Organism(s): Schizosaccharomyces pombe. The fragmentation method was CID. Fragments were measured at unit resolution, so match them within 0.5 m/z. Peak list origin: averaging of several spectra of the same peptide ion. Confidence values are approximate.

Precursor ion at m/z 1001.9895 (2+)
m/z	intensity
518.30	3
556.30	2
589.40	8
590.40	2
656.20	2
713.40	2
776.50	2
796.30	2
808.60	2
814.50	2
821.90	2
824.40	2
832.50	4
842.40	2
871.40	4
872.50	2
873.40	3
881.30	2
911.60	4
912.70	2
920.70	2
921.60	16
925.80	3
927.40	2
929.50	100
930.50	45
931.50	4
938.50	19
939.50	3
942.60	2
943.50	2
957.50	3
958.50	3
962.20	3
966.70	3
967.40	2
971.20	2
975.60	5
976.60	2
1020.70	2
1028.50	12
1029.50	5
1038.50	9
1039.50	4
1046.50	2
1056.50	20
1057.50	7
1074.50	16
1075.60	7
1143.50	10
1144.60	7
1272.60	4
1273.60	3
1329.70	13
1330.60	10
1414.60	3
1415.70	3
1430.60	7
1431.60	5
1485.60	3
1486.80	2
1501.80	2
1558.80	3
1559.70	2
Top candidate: IETTGATGEDVPGWATEIR
Confidence in the match: high
Modifications: none
Elemental formula: C86H135N23O32
Calculated mass: 2001.9643 Da
Intensity explained: 74%
Bonds covered: 10 of 18
Residues whose order the peaks leave open: I1-G5, G13-W14, T16-R19
Peak annotations:
| m/z | ion |
|---|---|
| 518.30 | y4 |
| 589.40 | y5 |
| 832.50 | y7 |
| 929.50 | y8 |
| 1028.50 | y9 |
| 1143.50 | y10 |
| 1272.60 | y11 |
| 1329.70 | y12 |
| 1430.60 | y13 |
| 1501.80 | y14 |
| 975.60 | b10 |
| 1074.50 | b11 |
| 1414.60 | b14 |
| 1485.60 | b15 |
| 814.50 | y7-H2O |
| 911.60 | y8-H2O |
| 713.40 | b8-H2O |
| 842.40 | b9-H2O |
| 957.50 | b10-H2O |
| 1056.50 | b11-H2O |
| 590.40 | y5 isotope |
| 912.70 | y8-H2O isotope |
| 930.50 | y8 isotope |
| 976.60 | b10 isotope |
| 1029.50 | y9 isotope |
| 1057.50 | b11-H2O isotope |
| 1075.60 | b11 isotope |
| 1144.60 | y10 isotope |
| 1273.60 | y11 isotope |
| 1330.60 | y12 isotope |
| 1415.70 | b14 isotope |
| 1431.60 | y13 isotope |